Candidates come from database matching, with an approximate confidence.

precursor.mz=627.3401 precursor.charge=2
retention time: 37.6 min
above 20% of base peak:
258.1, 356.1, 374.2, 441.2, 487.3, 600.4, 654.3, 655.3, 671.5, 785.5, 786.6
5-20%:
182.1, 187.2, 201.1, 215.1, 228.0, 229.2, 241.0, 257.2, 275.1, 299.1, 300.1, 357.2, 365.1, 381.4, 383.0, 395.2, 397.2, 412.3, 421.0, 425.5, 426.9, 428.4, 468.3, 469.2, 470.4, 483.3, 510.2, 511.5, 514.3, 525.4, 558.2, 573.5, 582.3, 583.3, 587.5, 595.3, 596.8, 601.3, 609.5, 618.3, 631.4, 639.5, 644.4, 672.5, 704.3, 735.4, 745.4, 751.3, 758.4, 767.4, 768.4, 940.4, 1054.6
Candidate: [-17.0265]-QEDINALLVQK
Confidence: 99%
Mods: cyclisation to pyroglutamate on the N-terminus
Formula: C55H92N14O19
Calculated mass: 1252.6663 Da
Precursor mass error: -0.5 ppm
Residues the ladder does not order: Q1-E2, Q10-K11
Interpreted peaks:
mz,ion
241.0,b2
257.2,y2-H2O
258.1,y2-NH3
275.1,y2
356.1,b3
374.2,y3
441.2,a4
469.2,b4
487.3,y4
583.3,b5
600.4,y5
601.3,y5 iso1
618.3,p-H2O++
654.3,b6
655.3,b6 iso1
671.5,y6
672.5,y6 iso1
767.4,b7
768.4,y7-NH3
785.5,y7
786.6,y7 iso1

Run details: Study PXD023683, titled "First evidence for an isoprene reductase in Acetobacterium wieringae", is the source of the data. Sample details: organism: enrichment culture (Acetobacterium wieringae and Comamonas sp.); material: cells; medium: H2/bicarbonate minimal medium; treatment: isoprene; time: 10 days. Protease for the digest: trypsin. Mass spectrometer Orbitrap Fusion Lumos, fragmentation HCD. Fragment m/z values are accurate only to about 0.5.